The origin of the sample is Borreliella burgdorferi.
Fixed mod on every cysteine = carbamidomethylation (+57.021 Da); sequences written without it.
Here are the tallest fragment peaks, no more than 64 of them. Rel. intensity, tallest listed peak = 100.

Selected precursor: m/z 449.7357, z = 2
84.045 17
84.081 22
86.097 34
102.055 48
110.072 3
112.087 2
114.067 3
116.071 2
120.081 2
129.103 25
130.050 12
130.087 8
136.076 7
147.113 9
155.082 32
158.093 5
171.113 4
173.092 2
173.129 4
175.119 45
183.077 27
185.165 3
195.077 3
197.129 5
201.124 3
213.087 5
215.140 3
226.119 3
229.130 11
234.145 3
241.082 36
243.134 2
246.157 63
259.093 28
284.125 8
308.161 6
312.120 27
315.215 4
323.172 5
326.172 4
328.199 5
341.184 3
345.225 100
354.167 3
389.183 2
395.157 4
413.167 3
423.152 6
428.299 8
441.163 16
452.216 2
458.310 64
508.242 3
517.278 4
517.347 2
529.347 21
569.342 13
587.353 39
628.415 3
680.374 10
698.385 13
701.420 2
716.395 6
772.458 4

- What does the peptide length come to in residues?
  Residues: 8.

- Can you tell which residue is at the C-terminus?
  Arginine (R).

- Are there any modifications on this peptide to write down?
  Yes, it bears cyclisation to pyroglutamate on the N-terminus.

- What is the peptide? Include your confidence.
  [-18.0106]-EAEEIVAR (very strong)

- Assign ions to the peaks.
  y1+ = 175.119, y2+ = 246.157, y3+ = 345.225, y4+ = 458.310, y5+ = 587.353, y6+ = 716.395, b2+ = 183.077, b3+ = 312.120, b4+ = 441.163, y1-NH3+ = 158.093, y2-NH3+ = 229.130, y3-NH3+ = 328.199, y5-H2O+ = 569.342, y6-H2O+ = 698.385, b4-H2O+ = 423.152, a1+ = 84.045, a2+ = 155.082, a3+ = 284.125, a4+ = 413.167, int VA = 171.113, int EI-CO = 215.140, int EE-H2O = 241.082, int EI = 243.134, int EE = 259.093, imm(L/I) = 86.097, imm(E) = 102.055, imm(R-NH3) = 112.087

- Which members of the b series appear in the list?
  b2, b3 and b4.

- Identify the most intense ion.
  m/z 345.225 is assigned as y3+, that is, the last 3 residues (VAR), charge 1+.

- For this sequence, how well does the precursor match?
  Taking 449.7351 as the calculated m/z, the error equals +1.4 ppm.

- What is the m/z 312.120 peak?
  You are looking at b3+ at m/z 312.120, which corresponds to the first 3 residues (EAE), charge 1+.